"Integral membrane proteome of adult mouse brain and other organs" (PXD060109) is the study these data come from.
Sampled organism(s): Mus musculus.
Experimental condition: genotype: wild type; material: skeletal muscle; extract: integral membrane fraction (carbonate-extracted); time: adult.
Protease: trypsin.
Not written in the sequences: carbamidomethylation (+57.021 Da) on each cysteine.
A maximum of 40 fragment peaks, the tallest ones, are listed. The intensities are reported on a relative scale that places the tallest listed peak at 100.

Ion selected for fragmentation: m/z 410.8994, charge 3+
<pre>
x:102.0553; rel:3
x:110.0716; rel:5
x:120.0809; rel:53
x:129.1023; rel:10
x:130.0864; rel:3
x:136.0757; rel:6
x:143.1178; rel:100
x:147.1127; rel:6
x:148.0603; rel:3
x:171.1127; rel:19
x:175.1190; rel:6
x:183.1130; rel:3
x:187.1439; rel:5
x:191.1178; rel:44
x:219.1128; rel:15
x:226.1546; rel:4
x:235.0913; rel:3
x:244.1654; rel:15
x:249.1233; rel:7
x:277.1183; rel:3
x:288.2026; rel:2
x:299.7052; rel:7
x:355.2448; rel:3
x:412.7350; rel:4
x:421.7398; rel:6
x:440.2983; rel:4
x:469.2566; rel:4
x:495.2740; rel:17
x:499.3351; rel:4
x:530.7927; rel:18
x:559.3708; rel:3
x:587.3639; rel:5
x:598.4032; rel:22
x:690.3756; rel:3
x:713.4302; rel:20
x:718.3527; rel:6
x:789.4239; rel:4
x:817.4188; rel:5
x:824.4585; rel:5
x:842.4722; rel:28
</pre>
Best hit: GIAFEDVRVPK
Posterior probability: 0.99
Not ruled out: -
Explained intensity: 86% | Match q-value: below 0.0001 | Source protein: Medium-chain specific acyl-CoA dehydrogenase, mitochondrial (Acadm, P45952) | Residues: 249-259 | Organism: Mus musculus | Precursor neutral mass: 1229.676 Da
Assigned peaks: y1 (147.1127); y2 (244.1654); y4 (499.3351); y5 (598.4032); y5^2+ (299.7052); y6 (713.4302); y7 (842.4722); y7^2+ (421.7398); y8^2+ (495.2740); y9^2+ (530.7927); b2 (171.1127); y1-H2O (129.1023); y1-NH3 (130.0864); y2-H2O (226.1546); y7-H2O (824.4585); y7-H2O^2+ (412.7350); a2 (143.1178); int. AF-CO (191.1178); int. AF (219.1128); int. FE-CO (249.1233); int. FE (277.1183); int. VRV (355.2448); immonium E (102.0553); immonium F (120.0809)